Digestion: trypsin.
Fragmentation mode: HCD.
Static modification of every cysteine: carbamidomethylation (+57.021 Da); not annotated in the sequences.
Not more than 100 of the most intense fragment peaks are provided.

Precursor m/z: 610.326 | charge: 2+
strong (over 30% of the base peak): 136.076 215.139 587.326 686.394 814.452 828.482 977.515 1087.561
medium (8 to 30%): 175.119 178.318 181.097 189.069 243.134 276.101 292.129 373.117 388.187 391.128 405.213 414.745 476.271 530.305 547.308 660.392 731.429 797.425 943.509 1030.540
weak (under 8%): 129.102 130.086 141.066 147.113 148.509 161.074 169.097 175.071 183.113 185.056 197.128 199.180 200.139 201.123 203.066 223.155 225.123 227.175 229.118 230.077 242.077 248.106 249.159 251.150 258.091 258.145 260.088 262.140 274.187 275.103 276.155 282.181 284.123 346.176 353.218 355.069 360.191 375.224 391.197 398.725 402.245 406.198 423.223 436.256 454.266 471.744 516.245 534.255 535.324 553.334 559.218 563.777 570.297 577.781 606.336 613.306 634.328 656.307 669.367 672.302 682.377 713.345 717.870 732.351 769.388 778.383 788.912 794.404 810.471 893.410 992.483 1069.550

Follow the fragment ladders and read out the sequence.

Precursor record: m/z 610.326 | charge 2+ | neutral mass 1218.637 Da.

Here is the y series, read from the C-terminus and starting from water plus a proton (19.018):
y1 175.119: +156.101 = R
y2 274.187: +99.068 = V
y3 402.245: +128.058 = Q
y4 530.305: +128.060 = Q
y5 587.326: +57.021 = G
y6 686.394: +99.068 = V
y7 814.452: +128.058 = Q
y8 977.515: +163.063 = Y
Beyond the last y ion, up to the whole peptide (MH+): 242.13 = perhaps E + L/I, or K + N (order unknown)

The b ladder begins at 1.007 (a proton) and is read from the N-terminus:
b2 243.134: +242.127 = perhaps E + L/I, or K + N (order unknown)
b3 406.198: +163.064 = Y
b4 534.255: +128.057 = Q

These singly charged ions give only part of the sequence: {242.127}YQVGQQVR.

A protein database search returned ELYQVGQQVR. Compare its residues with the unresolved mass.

EL accounts for the 242.127 gap (calc. 242.127).
The peptide's calculated mass is 1218.636 Da.

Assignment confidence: 0.99
Peaks accounted for: 136.076 -> immonium Y | 175.119 -> y_1 | 215.139 -> a_2 | 225.123 -> b_2-H2O | 243.134 -> b_2 | 274.187 -> y_2 | 292.129 -> YQ internal | 388.187 -> b_3-H2O | 391.197 -> YQV internal | 402.245 -> y_3 | 405.213 -> LYQ internal | 406.198 -> b_3 | 516.245 -> b_4-H2O | 530.305 -> y_4 | 534.255 -> b_4 | 570.297 -> y_5-NH3 | 587.326 -> y_5 | 669.367 -> y_6-NH3 | 686.394 -> y_6 | 797.425 -> y_7-NH3 | 814.452 -> y_7 | 977.515 -> y_8
Probably mixed in: MGSDPALATVEK/2 at m/z 609.81, with 147.113 -> y_1 | 189.069 -> b_2 | 276.101 -> b_3 | 276.155 -> y_2 | 375.224 -> y_3 | 391.128 -> b_4 | 476.271 -> y_4 | 547.308 -> y_5 | 559.218 -> b_6 | 660.392 -> y_6 | 672.302 -> b_7 | 731.429 -> y_7 | 828.482 -> y_8 | 943.509 -> y_9 | 1030.540 -> y_10 | 1087.561 -> y_11